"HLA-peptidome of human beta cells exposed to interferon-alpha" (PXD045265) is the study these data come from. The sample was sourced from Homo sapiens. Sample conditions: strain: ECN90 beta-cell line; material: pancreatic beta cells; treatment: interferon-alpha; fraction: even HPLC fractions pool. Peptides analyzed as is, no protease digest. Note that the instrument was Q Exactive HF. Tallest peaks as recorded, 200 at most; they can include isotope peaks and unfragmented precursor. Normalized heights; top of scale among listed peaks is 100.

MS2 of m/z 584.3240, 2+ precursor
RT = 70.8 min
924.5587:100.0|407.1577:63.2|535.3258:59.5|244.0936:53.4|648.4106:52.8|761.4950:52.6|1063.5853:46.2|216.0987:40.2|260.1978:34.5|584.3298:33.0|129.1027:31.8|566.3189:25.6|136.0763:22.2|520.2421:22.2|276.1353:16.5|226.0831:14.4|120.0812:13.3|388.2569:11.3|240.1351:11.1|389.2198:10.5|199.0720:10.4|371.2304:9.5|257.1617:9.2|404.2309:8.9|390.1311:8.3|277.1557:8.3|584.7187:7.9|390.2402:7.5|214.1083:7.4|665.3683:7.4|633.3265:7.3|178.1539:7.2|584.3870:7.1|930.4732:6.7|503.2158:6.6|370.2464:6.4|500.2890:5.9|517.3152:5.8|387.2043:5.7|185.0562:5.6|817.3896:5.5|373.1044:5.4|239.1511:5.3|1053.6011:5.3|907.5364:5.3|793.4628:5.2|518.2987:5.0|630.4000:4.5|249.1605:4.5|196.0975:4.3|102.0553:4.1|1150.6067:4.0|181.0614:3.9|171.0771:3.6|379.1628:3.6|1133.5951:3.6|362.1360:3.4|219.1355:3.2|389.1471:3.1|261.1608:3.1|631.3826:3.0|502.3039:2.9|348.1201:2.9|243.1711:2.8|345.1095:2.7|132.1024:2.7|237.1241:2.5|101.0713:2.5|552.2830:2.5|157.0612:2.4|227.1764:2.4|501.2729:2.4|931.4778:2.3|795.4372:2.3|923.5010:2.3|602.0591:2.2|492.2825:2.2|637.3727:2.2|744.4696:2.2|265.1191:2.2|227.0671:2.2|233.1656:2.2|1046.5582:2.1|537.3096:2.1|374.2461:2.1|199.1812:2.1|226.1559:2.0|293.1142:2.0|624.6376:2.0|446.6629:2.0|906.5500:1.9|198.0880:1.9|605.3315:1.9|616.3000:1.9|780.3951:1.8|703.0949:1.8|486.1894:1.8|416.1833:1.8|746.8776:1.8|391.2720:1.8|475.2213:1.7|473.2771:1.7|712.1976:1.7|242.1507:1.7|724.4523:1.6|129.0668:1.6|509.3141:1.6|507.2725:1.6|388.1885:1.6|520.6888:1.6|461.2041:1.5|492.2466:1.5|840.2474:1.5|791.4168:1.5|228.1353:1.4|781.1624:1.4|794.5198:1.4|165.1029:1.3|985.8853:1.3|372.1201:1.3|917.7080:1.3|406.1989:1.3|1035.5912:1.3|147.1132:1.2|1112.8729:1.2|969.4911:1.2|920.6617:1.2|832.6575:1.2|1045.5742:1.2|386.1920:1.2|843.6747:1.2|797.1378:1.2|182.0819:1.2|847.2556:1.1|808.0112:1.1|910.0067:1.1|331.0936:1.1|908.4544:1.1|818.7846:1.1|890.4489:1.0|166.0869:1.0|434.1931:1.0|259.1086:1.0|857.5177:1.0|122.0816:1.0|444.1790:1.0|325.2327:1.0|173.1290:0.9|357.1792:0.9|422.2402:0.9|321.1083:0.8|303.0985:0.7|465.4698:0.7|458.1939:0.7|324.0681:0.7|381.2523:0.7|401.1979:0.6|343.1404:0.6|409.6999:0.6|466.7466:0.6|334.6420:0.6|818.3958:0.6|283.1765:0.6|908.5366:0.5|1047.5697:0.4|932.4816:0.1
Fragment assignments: y1 +I = 132.1024 | y2 +K = 260.1978 | y3 +Q = 388.2569 | y4 +F = 535.3258 | y5 +I = 648.4106 | y6 +L = 761.4950 | y6++ = 381.2523 | y7 +Y = 924.5587 | y8 +E = 1053.6011 | b2 +NE = 244.0936 | b3 +Y = 407.1577 | b4 +L = 520.2421 | b5 +I = 633.3265 | b6 +F = 780.3951 | b7 +Q = 908.4544 | y2-NH3 = 243.1711 | y3-H2O = 370.2464 | y3-NH3 = 371.2304 | y4-H2O = 517.3152 | y4-NH3 = 518.2987 | y5-NH3 = 631.3826 | y6-NH3 = 744.4696 | y7-NH3 = 907.5364 | y8-H2O = 1035.5912 | b2-H2O = 226.0831 | b2-NH3 = 227.0671 | b3-H2O = 389.1471 | b3-NH3 = 390.1311 | b4-NH3 = 503.2158 | b5-NH3 = 616.3000 | b7-H2O = 890.4489 | a2 = 216.0987 | a3 = 379.1628 | a4 = 492.2466 | a5 = 605.3315 | p++ = 584.3298 | int(LI-CO) = 199.1812 | int(LI) = 227.1764 | int(IF-CO) = 233.1656 | int(YL-CO) = 249.1605 | int(QK) = 257.1617 | int(IF) = 261.1608 | int(EY-CO) = 265.1191 | int(FQ) = 276.1353 | int(YL) = 277.1557 | int(EY) = 293.1142 | int(LIF) = 374.2461 | int(EYL-H2O) = 388.1885 | int(IFQ) = 389.2198 | int(YLI) = 390.2402 | int(FQK) = 404.2309 | int(EYL) = 406.1989 | int(LIFQ) = 502.3039 | int(YLIF) = 537.3096 | Q immonium = 101.0713 | E immonium = 102.0553 | F immonium = 120.0812 | Y immonium = 136.0763 | y7-NH3 iso1 = 908.5366
Sequences that fit:
* NEYLIFQKI (confident, 99%)
Chemical formula: C56H86N12O15
Calculated mass: 1166.6336 Da
Precursor mass error: -0.1 ppm
Bond coverage: 8 of 8
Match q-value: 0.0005